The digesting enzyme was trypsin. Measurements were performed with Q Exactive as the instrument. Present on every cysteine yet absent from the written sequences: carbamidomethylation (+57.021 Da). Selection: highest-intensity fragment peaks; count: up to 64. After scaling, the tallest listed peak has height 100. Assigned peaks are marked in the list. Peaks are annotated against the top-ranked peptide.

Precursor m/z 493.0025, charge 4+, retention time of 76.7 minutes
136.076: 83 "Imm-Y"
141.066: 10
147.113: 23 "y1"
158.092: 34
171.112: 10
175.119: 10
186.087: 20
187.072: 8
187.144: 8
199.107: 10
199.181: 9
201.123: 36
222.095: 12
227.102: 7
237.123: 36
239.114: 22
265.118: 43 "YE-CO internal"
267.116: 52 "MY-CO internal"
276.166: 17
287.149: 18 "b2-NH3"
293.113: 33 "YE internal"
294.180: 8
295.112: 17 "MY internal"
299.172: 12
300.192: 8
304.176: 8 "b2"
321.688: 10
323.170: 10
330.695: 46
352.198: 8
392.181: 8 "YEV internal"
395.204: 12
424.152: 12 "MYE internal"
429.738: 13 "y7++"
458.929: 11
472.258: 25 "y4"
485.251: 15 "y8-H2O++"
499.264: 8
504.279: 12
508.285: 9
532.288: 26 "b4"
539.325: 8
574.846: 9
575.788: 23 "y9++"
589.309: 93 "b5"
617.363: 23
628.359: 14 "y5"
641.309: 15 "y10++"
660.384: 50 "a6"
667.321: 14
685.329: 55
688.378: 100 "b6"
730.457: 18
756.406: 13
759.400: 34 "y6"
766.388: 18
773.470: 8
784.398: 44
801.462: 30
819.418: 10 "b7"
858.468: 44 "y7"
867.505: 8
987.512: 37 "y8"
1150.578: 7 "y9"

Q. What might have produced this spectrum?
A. FRIDGVMYEVMRPPMK - high, 99%